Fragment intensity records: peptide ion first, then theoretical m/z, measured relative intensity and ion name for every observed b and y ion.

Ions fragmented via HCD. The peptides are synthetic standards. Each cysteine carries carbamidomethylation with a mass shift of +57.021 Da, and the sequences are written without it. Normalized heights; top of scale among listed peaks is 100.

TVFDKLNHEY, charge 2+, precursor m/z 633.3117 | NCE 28
```
182.081	13 (y(1))
201.123	78 (b(2))
311.124	5 (y(2))
348.192	5 (b(3))
402.206	7 (y(6)++)
448.183	19 (y(3))
459.719	6 (y(7)++)
463.219	5 (b(4))
478.253	22 (b(8)++)
533.254	100 (y(8)++)
542.775	55 (b(9)++)
562.226	15 (y(4))
582.788	15 (y(9)++)
591.314	3 (b(5))
675.310	15 (y(5))
704.398	6 (b(6))
803.405	19 (y(6))
818.441	7 (b(7))
918.432	25 (y(7))
955.500	12 (b(8))
1065.500	83 (y(8))
1084.542	1 (b(9))
1164.568	1 (y(9))
```

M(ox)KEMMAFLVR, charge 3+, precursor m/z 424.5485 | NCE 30
```
175.119	41 (y(1))
267.674	5 (y(4)++)
268.614	2 (b(4)++)
274.187	46 (y(2))
276.138	9 (b(2))
387.271	83 (y(3))
405.180	17 (b(3))
443.187	14 (b(7)++)
534.340	100 (y(4))
536.221	36 (b(4))
605.377	80 (y(5))
667.261	17 (b(5))
736.417	9 (y(6))
738.298	10 (b(6))
```

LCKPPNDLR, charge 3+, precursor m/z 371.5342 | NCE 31
```
175.119	6 (y(1))
274.122	2 (b(2))
288.203	49 (y(2))
307.666	5 (y(5)++)
356.193	35 (y(6)++)
403.230	4 (y(3))
420.240	3 (y(7)++)
499.270	1 (b(4))
500.256	3 (y(8)++)
517.273	4 (y(4))
614.326	29 (y(5))
711.378	100 (y(6))
```

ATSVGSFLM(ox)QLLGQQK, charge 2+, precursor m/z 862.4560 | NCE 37
```
147.113	15 (y(1))
173.092	19 (b(2))
260.124	9 (b(3))
275.171	25 (y(2))
403.230	7 (y(3))
460.251	100 (y(4))
573.336	64 (y(5))
686.420	31 (y(6))
814.478	17 (y(7))
961.514	20 (y(8))
1074.598	8 (y(9))
1365.719	10 (y(12))
```

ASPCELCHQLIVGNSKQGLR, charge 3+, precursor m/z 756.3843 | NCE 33
```
159.076	19 (b(2))
175.119	21 (y(1))
345.224	7 (y(3))
401.730	4 (y(7)++)
430.241	19 (y(8)++)
473.283	12 (y(4))
479.775	22 (y(9)++)
542.221	4 (b(9)++)
601.378	6 (y(5))
688.410	15 (y(6))
725.418	10 (y(13)++)
802.453	17 (y(7))
805.433	15 (y(14)++)
859.474	96 (y(8))
861.975	15 (y(15)++)
926.497	26 (y(16)++)
958.543	100 (y(9))
990.475	4 (b(18)++)
1006.512	25 (y(17)++)
1047.017	7 (b(19)++)
1055.038	37 (y(18)++)
1071.627	38 (y(10))
1184.711	21 (y(11))
1312.770	5 (y(12))
```

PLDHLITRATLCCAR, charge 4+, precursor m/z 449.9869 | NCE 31
```
175.119	19 (y(1))
211.144	4 (b(2))
232.119	9 (b(4)++)
246.156	7 (y(2))
283.612	2 (y(4)++)
288.661	4 (b(5)++)
326.171	5 (b(3))
373.549	4 (b(10)+++)
406.187	17 (y(3))
411.243	1 (b(11)+++)
463.230	23 (b(4))
473.777	1 (b(8)++)
491.259	22 (y(12)+++)
504.247	2 (y(8)++)
509.296	4 (b(9)++)
529.601	11 (y(13)+++)
541.610	1 (b(14)+++)
554.771	52 (y(9)++)
559.819	10 (b(10)++)
566.217	17 (y(4))
567.296	24 (y(14)+++)
576.314	8 (b(5))
611.313	100 (y(10)++)
616.362	4 (b(11)++)
667.855	41 (y(11)++)
679.301	2 (y(5))
696.377	2 (b(12)++)
736.385	5 (y(12)++)
780.349	2 (y(6))
793.898	4 (y(13)++)
851.386	4 (y(7))
```

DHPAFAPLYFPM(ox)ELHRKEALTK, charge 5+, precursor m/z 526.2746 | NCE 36
```
127.050	3 (b(2)++)
147.113	65 (y(1))
248.160	24 (y(2))
253.093	90 (b(2))
320.148	7 (b(6)++)
350.146	15 (b(3))
361.245	5 (y(3))
365.893	3 (y(9)+++)
368.674	8 (b(7)++)
421.183	58 (b(4))
423.264	8 (y(7)++)
432.282	7 (y(4))
490.270	88 (y(12)+++)
491.793	15 (y(8)++)
539.292	23 (y(13)+++)
548.335	14 (y(9)++)
561.324	7 (y(5))
568.251	93 (b(5))
593.647	5 (y(14)+++)
612.857	18 (y(10)++)
631.341	6 (y(15)+++)
639.289	95 (b(6))
663.692	9 (y(16)+++)
686.374	10 (y(11)++)
687.371	5 (y(17)+++)
689.419	5 (y(6))
734.901	100 (y(12)++)
736.394	12 (y(18)+++)
808.435	23 (y(13)++)
849.425	7 (b(8))
889.967	19 (y(14)++)
946.509	8 (y(15)++)
```

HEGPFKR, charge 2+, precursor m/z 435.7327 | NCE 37
```
175.119	95 (y(1))
267.109	49 (b(2))
303.214	9 (y(2))
547.335	10 (y(4))
604.357	100 (y(5))
733.399	62 (y(6))
```

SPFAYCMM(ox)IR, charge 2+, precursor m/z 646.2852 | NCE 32
```
175.119	40 (y(1))
185.092	62 (b(2))
332.160	46 (b(3))
403.198	26 (b(4))
435.238	28 (y(3))
726.310	21 (y(5))
889.373	66 (y(6))
960.410	100 (y(7))
1107.478	66 (y(8))
```

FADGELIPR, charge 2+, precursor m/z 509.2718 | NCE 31
```
175.119	19 (y(1))
219.113	31 (b(2))
272.172	30 (y(2))
334.140	15 (b(3))
385.256	13 (y(3))
498.340	29 (y(4))
627.382	8 (y(5))
633.288	7 (b(6))
684.404	37 (y(6))
799.431	100 (y(7))
870.468	32 (y(8))
```

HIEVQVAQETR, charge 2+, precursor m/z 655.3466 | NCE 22
```
175.119	4 (y(1))
251.150	84 (b(2))
276.167	15 (y(2))
380.193	13 (b(3))
405.209	4 (y(3))
479.261	18 (b(4))
533.268	5 (y(4))
586.817	6 (y(10)++)
604.305	16 (y(5))
607.320	10 (b(5))
703.373	12 (y(6))
706.388	11 (b(6))
777.425	6 (b(7))
831.432	21 (y(7))
905.484	2 (b(8))
930.500	21 (y(8))
1034.526	10 (b(9))
1059.543	100 (y(9))
1135.574	2 (b(10))
1172.627	18 (y(10))
```

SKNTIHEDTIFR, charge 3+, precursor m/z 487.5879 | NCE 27
```
175.119	4 (y(1))
216.134	15 (b(2))
322.187	6 (y(2))
330.177	2 (b(3))
341.188	11 (b(6)++)
405.709	7 (b(7)++)
431.225	2 (b(4))
435.271	4 (y(3))
459.227	34 (y(7)++)
463.222	6 (b(8)++)
513.746	2 (b(9)++)
515.769	9 (y(8)++)
536.319	11 (y(4))
544.309	4 (b(5))
566.293	12 (y(9)++)
570.288	1 (b(10)++)
623.315	100 (y(10)++)
651.346	16 (y(5))
681.368	2 (b(6))
687.362	4 (y(11)++)
780.389	24 (y(6))
917.448	17 (y(7))
1026.485	1 (b(9))
1030.532	3 (y(8))
1131.579	1 (y(9))
```

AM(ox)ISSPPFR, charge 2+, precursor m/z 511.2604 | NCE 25
```
175.119	2 (y(1))
219.080	92 (b(2))
258.650	1 (y(4)++)
302.166	1 (y(5)++)
322.187	1 (y(2))
332.164	24 (b(3))
402.224	1 (y(7)++)
419.196	9 (b(4))
419.240	3 (y(3))
475.742	11 (y(8)++)
506.228	3 (b(5))
516.293	40 (y(4))
603.325	31 (y(5))
690.357	84 (y(6))
700.333	1 (b(7))
803.441	100 (y(7))
847.402	1 (b(8))
950.476	1 (y(8))
```